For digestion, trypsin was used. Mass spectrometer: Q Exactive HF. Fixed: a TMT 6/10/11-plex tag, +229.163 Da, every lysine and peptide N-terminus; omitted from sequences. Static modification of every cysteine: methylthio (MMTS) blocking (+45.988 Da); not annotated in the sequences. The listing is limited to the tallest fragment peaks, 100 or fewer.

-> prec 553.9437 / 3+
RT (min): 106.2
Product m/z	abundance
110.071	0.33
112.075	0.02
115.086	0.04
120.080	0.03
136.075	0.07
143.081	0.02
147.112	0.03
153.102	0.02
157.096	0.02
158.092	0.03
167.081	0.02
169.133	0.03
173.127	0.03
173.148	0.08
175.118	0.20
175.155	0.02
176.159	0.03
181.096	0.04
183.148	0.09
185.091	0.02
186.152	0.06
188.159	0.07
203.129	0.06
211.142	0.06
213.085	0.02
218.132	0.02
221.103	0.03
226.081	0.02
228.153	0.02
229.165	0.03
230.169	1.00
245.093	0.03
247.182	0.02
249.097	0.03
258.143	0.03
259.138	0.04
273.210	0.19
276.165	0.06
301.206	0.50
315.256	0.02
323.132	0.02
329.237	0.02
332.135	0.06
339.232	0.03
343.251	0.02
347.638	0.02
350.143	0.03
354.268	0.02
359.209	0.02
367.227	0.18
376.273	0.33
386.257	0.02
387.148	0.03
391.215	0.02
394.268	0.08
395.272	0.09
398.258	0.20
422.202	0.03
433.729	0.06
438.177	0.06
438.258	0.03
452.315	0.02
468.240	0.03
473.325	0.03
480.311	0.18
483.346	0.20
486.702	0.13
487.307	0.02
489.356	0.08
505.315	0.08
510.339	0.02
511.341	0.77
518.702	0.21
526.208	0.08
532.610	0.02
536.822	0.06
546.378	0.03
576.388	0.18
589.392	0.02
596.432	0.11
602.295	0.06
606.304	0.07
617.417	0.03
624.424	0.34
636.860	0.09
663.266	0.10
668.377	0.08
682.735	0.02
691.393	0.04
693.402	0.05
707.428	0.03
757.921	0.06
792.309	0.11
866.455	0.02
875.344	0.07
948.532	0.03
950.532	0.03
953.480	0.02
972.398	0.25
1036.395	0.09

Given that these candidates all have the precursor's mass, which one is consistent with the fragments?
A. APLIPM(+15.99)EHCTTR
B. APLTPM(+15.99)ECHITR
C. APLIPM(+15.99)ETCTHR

A, i.e. APLIPM(+15.99)EHCTTR. Compare the matched b and y ions: 12 for A, 5 for B and 10 for C.

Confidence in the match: high
Peak identities: imm H 110.071; y1-NH3 158.092; y1 175.118; internal PL-CO 183.148; internal PL 211.142; cleaved tag 230.169; internal PM(+15.99) 245.093; y2-NH3 259.138; a1 273.210; y2 276.165; b1 301.206; y5-H2O^2 323.132; y5^2 332.135; b2 398.258; a3 483.346; y8-CH4SO^2 486.702; b3 511.341; y8^2 518.702; y4 526.208; parent-CH4SO^3 532.610; a4 596.432; b4 624.424; y5 663.266; y6 792.309; y7-CH4SO 875.344; y8-CH4SO 972.398; y8 1036.395